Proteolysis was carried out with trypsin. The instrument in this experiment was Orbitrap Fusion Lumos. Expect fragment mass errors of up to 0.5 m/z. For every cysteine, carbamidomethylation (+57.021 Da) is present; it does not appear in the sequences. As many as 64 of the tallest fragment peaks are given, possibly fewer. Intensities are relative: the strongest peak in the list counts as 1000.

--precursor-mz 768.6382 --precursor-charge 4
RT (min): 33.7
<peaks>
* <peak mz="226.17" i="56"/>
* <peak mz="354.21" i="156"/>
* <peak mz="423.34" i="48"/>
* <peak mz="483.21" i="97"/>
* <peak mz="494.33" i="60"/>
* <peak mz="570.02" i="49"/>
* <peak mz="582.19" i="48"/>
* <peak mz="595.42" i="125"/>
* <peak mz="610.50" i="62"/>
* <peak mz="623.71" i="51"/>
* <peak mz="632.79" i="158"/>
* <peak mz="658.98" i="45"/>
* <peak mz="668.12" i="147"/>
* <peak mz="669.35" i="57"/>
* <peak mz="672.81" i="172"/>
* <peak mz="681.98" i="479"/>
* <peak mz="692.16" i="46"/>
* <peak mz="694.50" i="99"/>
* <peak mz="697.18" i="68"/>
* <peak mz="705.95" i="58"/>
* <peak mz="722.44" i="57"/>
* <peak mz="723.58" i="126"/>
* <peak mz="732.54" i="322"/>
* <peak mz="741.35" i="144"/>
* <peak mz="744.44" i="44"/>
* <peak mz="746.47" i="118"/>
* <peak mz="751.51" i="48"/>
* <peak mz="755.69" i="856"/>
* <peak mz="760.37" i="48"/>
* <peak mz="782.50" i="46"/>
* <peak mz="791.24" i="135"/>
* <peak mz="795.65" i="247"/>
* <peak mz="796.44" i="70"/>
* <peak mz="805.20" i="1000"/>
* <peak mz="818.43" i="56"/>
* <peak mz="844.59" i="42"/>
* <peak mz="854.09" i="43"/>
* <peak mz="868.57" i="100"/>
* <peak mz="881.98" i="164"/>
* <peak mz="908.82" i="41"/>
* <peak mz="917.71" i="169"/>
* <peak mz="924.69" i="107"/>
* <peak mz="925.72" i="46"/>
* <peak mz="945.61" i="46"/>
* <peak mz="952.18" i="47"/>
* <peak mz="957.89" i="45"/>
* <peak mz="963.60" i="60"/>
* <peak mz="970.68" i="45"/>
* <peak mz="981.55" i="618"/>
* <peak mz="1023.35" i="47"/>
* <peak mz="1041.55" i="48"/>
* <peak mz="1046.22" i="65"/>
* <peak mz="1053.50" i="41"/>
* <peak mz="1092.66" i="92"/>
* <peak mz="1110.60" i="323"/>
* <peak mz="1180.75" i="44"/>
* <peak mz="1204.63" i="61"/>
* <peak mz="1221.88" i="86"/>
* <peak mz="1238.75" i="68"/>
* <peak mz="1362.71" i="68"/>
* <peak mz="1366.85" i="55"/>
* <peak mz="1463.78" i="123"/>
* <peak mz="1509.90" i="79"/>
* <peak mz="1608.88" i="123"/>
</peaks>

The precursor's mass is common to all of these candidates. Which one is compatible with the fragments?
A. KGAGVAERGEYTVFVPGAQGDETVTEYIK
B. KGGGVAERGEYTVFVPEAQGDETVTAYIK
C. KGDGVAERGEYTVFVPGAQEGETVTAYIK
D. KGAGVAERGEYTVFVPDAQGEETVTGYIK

The answer is C.

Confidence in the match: near certain
What each peak is:
m/z 805.20: b(15)²⁺
m/z 755.69: b(14)²⁺
m/z 981.55: y(9)
m/z 681.98: b(13)²⁺
m/z 1110.60: y(10)
m/z 732.54: y(14)²⁺
m/z 795.65: y(7)
m/z 917.71: b(18)²⁺
m/z 881.98: b(17)²⁺
m/z 632.79: b(12)²⁺
m/z 723.58: y(14)-H2O²⁺
m/z 595.42: y(5)
m/z 1463.78: y(14)
m/z 1608.88: b(15)
m/z 746.47: b(14)-H2O²⁺
m/z 924.69: y(8) or y(26)³⁺
m/z 694.50: y(6)
m/z 1092.66: y(10)-H2O or y(20)-H2O²⁺
m/z 1509.90: b(14)
m/z 1238.75: y(11)
m/z 1362.71: b(13)
m/z 1046.22: b(20)²⁺
m/z 494.33: y(4)
m/z 963.60: y(9)-H2O
m/z 1366.85: y(13)
m/z 423.34: y(3)
m/z 1180.75: b(23)-H2O²⁺
m/z 844.59: b(16)-H2O²⁺